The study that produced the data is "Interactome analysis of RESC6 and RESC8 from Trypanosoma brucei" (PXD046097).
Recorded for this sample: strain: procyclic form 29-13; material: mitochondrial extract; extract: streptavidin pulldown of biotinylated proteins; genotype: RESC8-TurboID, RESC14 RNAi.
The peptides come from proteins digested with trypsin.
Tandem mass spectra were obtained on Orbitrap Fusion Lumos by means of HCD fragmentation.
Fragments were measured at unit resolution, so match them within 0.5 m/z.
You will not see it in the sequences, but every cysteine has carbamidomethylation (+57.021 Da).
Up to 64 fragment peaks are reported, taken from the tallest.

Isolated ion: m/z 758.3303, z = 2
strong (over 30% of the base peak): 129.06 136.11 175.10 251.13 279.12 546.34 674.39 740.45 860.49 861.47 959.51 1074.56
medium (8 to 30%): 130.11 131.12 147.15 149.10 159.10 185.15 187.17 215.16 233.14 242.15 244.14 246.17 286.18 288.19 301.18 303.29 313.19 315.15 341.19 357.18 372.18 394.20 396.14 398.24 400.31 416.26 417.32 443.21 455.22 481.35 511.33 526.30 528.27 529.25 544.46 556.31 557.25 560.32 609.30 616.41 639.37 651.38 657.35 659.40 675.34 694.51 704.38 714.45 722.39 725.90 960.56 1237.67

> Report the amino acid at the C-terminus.
Arginine, symbol R.

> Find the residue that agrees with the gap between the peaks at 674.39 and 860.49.
The match is tryptophan (W): gap 186.10, residue mass 186.08.

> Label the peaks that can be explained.
imm. W 159.10; y1 175.10; a2 251.13; b2 279.12; y2-NH3 286.18; y2 303.29; y3 417.32; y4-H2O 528.27; a4 or y4-NH3 529.25; y4 546.34; b4 557.25; y5-NH3 657.35; y5 674.39; y5 iso1 675.34; y6 860.49; y6 iso1 861.47; y7 959.51; y7 iso1 960.56; y8 1074.56; y9 1237.67

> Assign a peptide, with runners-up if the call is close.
{"YDYDVWQENQR": "99%"}

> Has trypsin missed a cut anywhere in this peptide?
It has none.

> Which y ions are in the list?
y1, y2, y3, y4, y5, y6, y7, y8 and y9.